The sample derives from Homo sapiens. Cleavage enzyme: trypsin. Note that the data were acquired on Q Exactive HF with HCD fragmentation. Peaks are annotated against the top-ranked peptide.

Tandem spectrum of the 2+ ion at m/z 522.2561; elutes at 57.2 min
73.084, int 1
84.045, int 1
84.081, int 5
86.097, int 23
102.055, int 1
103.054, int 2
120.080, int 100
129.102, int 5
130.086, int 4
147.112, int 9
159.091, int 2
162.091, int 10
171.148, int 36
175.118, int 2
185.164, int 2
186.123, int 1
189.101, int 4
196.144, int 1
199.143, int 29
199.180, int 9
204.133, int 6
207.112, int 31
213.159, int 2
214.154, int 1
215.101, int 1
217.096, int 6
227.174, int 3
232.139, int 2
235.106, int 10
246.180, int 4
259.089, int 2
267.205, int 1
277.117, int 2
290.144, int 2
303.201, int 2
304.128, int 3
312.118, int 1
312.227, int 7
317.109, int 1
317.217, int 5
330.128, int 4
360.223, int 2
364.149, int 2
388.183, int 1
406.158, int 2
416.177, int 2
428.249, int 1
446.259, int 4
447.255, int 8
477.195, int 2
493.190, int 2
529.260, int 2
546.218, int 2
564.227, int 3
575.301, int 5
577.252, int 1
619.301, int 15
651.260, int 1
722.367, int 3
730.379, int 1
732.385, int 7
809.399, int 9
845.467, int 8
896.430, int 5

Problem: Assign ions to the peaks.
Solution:
* 120.080 = immonium F
* 207.112 = a2
* 235.106 = b2
* 809.399 = y7
* 147.112 = y1
* 217.096 = b2-H2O
* 129.102 = y1-H2O
* 575.301 = y5
* 317.217 = y3
* 896.430 = y8
* 84.081 = immonium K-NH3
* 130.086 = y1-NH3
* 246.180 = y2
* 330.128 = int EEA
* 446.259 = y4
* 304.128 = b3-H2O
* 722.367 = y6
* 277.117 = int FE
* 259.089 = int EE
* 364.149 = int SFE
* 477.195 = int FEEA
* 493.190 = int SFEE
* 406.158 = int FEE
* 84.045 = immonium E-H2O
* 102.055 = immonium E
* 428.249 = y4-H2O
* 312.118 = int EEA-H2O

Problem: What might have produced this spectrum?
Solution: FSSFEEAVK (prob. 0.99)